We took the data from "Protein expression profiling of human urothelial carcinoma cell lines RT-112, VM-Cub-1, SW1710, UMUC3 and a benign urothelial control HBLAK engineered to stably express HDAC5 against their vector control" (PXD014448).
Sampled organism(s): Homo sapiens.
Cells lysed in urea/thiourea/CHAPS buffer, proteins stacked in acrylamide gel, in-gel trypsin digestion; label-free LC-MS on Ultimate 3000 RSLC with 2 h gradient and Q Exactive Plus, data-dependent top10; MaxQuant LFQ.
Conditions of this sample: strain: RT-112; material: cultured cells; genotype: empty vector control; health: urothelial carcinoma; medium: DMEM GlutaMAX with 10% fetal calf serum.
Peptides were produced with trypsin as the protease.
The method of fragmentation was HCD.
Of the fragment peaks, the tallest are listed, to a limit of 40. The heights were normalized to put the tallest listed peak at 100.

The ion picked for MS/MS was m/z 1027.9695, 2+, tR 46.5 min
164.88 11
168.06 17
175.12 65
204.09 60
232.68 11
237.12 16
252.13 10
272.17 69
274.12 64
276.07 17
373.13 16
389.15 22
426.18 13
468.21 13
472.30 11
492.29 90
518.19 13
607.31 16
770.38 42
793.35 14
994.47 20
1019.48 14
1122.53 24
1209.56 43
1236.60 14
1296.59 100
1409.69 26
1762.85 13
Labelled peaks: 175.12 -> y(1) | 274.12 -> b(2) | 276.07 -> C(cam)D internal | 373.13 -> DEQ internal | 389.15 -> b(3) | 492.29 -> y(4) | 518.19 -> b(4) | 607.31 -> y(5) | 770.38 -> y(6) | 994.47 -> y(8) | 1122.53 -> y(9) | 1209.56 -> y(10) | 1296.59 -> y(11) | 1409.69 -> y(12)
Proposed sequence: LC(cam)DEQLSSQSHYDFGLR
Assignment confidence: 99%
Mods: carbamidomethylation on C2
Chemical formula: C87H131N25O31S
Calculated mass: 2053.9164 Da
Share of listed intensity explained: 66%
Bond coverage: 12 of 16
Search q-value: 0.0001
From protein: Cytoplasmic dynein 1 heavy chain 1 (DYNC1H1, Q14204)
Protein positions: 2075-2091
Protein's organism: Homo sapiens
Observed mass: 2053.924 Da
Residues the ladder does not order: L1-C2, S10-H11, F14-L16